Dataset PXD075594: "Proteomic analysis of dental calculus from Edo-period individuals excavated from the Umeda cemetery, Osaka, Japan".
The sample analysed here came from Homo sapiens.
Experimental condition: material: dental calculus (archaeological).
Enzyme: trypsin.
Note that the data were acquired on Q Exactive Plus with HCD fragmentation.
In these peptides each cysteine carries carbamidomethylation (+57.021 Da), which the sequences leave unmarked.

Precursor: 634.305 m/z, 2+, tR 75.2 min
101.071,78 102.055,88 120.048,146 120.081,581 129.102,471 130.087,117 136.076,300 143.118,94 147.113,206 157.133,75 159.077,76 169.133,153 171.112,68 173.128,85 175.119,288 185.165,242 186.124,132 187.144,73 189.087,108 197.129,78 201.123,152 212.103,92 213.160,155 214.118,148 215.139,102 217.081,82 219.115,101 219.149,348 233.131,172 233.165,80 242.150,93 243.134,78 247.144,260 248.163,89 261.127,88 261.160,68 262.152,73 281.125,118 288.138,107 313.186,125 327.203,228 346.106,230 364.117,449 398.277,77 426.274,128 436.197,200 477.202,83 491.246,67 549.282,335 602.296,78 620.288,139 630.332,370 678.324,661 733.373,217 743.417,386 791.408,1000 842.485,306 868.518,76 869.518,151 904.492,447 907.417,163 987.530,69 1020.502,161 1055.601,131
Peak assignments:
* 175.119 = y1
* 436.197 = y3
* 549.282 = y4
* 678.324 = y5
* 791.408 = y6
* 904.492 = y7
* 217.081 = b2
* 364.117 = b3
* 477.202 = b4
* 987.530 = y8-CH4SO
* 346.106 = b3-H2O
* 189.087 = a2
* 102.055 = imm. E
Suggested sequence: N[Deamidated]TM[Oxidation]ILEICTR - 98%
Share of listed intensity explained: 33% | Bond coverage: 7 of 9 | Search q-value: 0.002 | From protein: Complement C3 (C3, P01024) | Residues: 1382-1391 | Observed mass: 1266.595 Da | Residues the ladder does not order: N1-T2, C8-T9